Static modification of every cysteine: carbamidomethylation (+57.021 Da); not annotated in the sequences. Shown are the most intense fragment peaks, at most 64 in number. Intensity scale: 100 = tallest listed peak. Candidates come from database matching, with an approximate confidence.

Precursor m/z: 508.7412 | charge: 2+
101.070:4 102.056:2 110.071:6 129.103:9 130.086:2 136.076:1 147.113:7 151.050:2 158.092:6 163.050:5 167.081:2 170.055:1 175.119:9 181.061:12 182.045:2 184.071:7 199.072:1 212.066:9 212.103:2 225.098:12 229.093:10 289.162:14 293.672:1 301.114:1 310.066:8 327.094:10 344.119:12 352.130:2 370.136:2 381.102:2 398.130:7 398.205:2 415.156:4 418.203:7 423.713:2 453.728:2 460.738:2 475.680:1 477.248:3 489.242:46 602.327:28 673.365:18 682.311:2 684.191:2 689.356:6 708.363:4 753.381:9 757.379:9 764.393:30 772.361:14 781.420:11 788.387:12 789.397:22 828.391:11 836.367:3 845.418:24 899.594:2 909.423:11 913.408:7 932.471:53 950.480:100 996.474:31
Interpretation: NNDAIAEGGR [99%]
PTMs: none; Chemical formula: C39H65N15O17; Calculated monoisotopic mass: 1015.4683 Da; Observed mass: 1015.468 Da; Order taken from the database: none
Peak annotations: 489.242: y5 | 602.327: y6 | 673.365: y7 | 289.162: y3 | 344.119: b3 | 788.387: y8 | 327.094: b3-17 | 229.093: b2 | 212.066: b2-17 | 175.119: y1 | 398.130: b4-17 | 418.203: y4 | 158.092: y1-17 | 415.156: b4 | 102.056: immonium E | 301.114: int(NDA)

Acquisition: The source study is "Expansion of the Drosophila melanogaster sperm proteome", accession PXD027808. The origin of the sample is Drosophila melanogaster. Sample conditions: strain: w1118; material: sperm from seminal vesicles; time: 7 days old; medium: cornmeal medium. The proteins underwent trypsin digestion. Tandem mass spectra were obtained on Q Exactive.